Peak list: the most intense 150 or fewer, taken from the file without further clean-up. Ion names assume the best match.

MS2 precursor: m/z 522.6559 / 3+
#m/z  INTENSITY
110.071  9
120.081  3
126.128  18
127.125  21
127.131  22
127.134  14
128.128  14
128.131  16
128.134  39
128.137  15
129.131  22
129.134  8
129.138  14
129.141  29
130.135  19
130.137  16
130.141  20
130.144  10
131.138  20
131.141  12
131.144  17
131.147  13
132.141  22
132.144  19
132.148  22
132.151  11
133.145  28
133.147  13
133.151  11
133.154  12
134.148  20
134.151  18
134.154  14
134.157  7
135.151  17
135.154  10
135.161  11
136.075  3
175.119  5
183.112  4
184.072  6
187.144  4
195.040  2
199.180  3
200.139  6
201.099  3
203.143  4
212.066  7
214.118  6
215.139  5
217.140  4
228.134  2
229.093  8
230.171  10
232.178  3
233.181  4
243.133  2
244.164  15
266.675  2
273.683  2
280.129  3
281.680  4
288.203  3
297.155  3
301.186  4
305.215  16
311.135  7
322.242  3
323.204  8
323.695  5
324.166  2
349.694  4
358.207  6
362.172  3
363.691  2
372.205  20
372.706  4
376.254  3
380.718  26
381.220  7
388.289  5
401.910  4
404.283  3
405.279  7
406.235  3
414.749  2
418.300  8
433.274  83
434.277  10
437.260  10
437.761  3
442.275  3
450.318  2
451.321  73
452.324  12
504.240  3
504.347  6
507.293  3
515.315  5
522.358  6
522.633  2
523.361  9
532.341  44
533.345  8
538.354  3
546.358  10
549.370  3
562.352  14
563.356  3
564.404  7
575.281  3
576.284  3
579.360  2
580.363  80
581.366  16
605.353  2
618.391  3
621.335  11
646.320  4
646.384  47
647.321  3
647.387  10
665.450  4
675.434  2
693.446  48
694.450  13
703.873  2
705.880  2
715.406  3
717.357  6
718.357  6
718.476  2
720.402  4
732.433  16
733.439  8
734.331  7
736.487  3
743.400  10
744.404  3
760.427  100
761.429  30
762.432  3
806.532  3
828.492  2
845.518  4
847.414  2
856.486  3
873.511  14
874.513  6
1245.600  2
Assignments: reporter ion 126.128 | reporter ion 127.125 | reporter ion 127.131 | reporter ion 127.134 | reporter ion 128.128 | reporter ion 128.131 | reporter ion 128.134 | reporter ion 128.137 | reporter ion 129.131 | reporter ion 129.134 | reporter ion 129.138 | reporter ion 129.141 | reporter ion 130.135 | reporter ion 130.137 | reporter ion 130.141 | reporter ion 130.144 | reporter ion 131.138 | reporter ion 131.141 | reporter ion 131.144 | reporter ion 131.147 | reporter ion 132.141 | reporter ion 132.144 | reporter ion 132.148 | reporter ion 132.151 | reporter ion 133.145 | reporter ion 133.147 | reporter ion 133.151 | reporter ion 133.154 | reporter ion 134.148 | reporter ion 134.151 | reporter ion 134.154 | reporter ion 134.157 | reporter ion 135.151 | reporter ion 135.154 | reporter ion 135.161 | internal-NL-CO 200.139 | internal-NN-CO 201.099 | internal-VN 214.118 | internal-LE-CO 215.139 | internal-NL 228.134 | internal-NN 229.093 | internal-LE 243.133 | y2-H2O²⁺ 281.680 | intact tag 305.215 | a1 405.279 | b1 433.274 | b1 13C 434.277 | y1 451.321 | y1 13C 452.324 | a2 504.347 | b2-NH3 515.315 | b2 532.341 | b2 13C 533.345 | y2-H2O 562.352 | y2-H2O 13C 563.356 | y2 580.363 | y2 13C 581.366 | a3 618.391 | b3 646.384 | b3 13C 647.387 | y3-H2O 675.434 | y3 693.446 | y3 13C 694.450 | a4 732.433 | a4 13C 733.439 | b4-NH3 743.400 | b4-NH3 13C 744.404 | b4 760.427 | b4 13C 761.429 | b4 13C2 762.432 | y4 806.532 | a5 845.518 | b5-NH3 856.486 | b5 873.511 | b5 13C 874.513
ID: [+304.2071]-QVNNLLEK[+304.2071] (near certain, 99%)
Calculated monoisotopic mass: 1564.9434 Da
Precursor error: +1.6 ppm
Matched intensity: 78%
Cleavages seen: 7 of 7
Taxon: Homo sapiens
Precursor neutral mass: 1564.946 Da
Peptide ends: one end was not made by the enzyme

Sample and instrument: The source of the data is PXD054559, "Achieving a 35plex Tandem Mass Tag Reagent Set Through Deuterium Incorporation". The sample was sourced from Homo sapiens. Conditions of this sample: material: cells. Digested with trypsin. The spectra were recorded with HCD fragmentation.